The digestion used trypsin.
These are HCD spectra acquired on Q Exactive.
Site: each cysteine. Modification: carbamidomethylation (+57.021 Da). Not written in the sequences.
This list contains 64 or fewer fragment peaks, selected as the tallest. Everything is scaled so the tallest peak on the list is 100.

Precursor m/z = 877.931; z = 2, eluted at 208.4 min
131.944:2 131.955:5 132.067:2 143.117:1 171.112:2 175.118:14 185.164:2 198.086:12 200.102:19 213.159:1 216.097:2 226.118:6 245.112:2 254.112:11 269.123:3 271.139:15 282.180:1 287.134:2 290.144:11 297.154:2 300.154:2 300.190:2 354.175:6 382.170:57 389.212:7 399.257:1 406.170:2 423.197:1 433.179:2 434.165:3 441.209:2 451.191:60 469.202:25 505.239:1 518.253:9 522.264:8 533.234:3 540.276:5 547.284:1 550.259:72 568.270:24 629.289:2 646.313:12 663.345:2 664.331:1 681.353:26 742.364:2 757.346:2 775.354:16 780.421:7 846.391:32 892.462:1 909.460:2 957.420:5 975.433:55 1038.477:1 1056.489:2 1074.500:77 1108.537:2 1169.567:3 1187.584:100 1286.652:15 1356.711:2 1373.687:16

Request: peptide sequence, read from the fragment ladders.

Precursor m/z 877.931, charge 2+, neutral mass 1753.847 Da.

Here is the y series, read from the C-terminus and starting from water plus a proton (19.018):
y1 175.118: +156.100 = R
y2 290.144: +115.026 = D
y3 389.212: +99.068 = V
y4 518.253: +129.041 = E
y5 646.313: +128.060 = Q
y6 775.354: +129.041 = E
y7 846.391: +71.037 = A
y8 975.433: +129.042 = E
y9 1074.500: +99.067 = V
y10 1187.584: +113.084 = L/I
y11 1286.652: +99.068 = V
y12 1373.687: +87.035 = S
Between the last y ion and the whole peptide (MH+): 381.17 = an unassigned stretch

Here is the b series, read from the N-terminus and starting from a proton (1.007):
b(n) 254.112: +253.105 = an unassigned stretch
b(n) 382.170: +128.058 = Q
b(n) 469.202: +87.032 = S
b(n) 568.270: +99.068 = V
b(n) 681.353: +113.083 = L/I
b(n) 780.421: +99.068 = V
b(n) 909.460: +129.039 = E

That gives [253.105]QSVLVEAEQEVDR; these steps do not settle the rest. Each L may be isoleucine.

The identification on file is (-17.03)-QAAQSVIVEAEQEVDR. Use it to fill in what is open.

(-17.03)-QAA accounts for the 253.105 gap (calc. 253.106).
Total: 1753.848 Da calculated, 1753.847 Da from the precursor.

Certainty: 99%
Ions assigned: 175.118 y1, 185.164 internal-VI-28, 198.086 internal-QS-18, 200.102 internal-AQ, 213.159 internal-VI, 216.097 internal-QS, 226.118 a3, 254.112 b3, 269.123 internal-AQS-18, 271.139 internal-AAQ, 282.180 internal-SVI-18, 287.134 internal-AQS, 290.144 y2, 300.154 internal-VEA, 300.190 internal-SVI, 354.175 a4, 382.170 b4, 389.212 y3, 399.257 internal-SVIV, 441.209 a5, 451.191 b5-18, 469.202 b5, 518.253 y4, 540.276 a6, 550.259 b6-18, 568.270 b6, 629.289 y5-17, 646.313 y5, 663.345 b7-18, 664.331 b7-17, 681.353 b7, 742.364 y13-18^2+, 757.346 y6-18, 775.354 y6, 780.421 b8, 846.391 y7, 909.460 b9, 957.420 y8-18, 975.433 y8, 1056.489 y9-18, 1074.500 y9, 1169.567 y10-18, 1187.584 y10, 1286.652 y11, 1373.687 y12